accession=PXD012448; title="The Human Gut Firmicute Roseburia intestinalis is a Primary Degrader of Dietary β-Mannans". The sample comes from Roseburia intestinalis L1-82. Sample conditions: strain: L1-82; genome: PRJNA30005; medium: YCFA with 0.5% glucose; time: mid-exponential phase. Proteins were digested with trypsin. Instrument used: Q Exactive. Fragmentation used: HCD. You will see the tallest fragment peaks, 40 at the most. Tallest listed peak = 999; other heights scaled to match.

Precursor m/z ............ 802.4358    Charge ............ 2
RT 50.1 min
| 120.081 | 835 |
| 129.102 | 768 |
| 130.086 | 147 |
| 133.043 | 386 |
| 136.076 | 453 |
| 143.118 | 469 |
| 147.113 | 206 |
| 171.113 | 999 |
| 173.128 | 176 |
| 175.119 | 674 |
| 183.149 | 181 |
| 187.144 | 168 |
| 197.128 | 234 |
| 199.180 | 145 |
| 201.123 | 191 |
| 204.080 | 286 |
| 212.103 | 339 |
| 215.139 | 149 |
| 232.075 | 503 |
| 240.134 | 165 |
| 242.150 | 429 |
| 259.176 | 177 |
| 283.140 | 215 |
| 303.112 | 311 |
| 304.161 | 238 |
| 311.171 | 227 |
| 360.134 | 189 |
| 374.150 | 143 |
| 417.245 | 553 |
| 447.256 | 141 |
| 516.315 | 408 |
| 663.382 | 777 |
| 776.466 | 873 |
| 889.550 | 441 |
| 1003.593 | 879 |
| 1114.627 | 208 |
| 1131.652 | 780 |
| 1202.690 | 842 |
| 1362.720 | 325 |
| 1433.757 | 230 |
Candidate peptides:
- VAAC(cam)AQNLLFVLER - confident, 99%
Modifications: carbamidomethylation on C4
Intensity explained: 74%
From protein: Oligopeptidase F (pepF, C7G7P1)
Residues: 50-63
Order not shown by the fragments: V1-A2
Marked peaks:
120.081 → immonium F
133.043 → immonium C(cam)
143.118 → a_2
171.113 → b_2
175.119 → y_1
204.080 → int AC(cam)-CO
232.075 → int AC(cam)
242.150 → b_3
303.112 → int AAC(cam)
304.161 → y_2
360.134 → int C(cam)AQ
374.150 → int AAC(cam)A
417.245 → y_3
516.315 → y_4
663.382 → y_5
776.466 → y_6
889.550 → y_7
1003.593 → y_8
1114.627 → y_9-NH3
1131.652 → y_9
1202.690 → y_10
1362.720 → y_11
1433.757 → y_12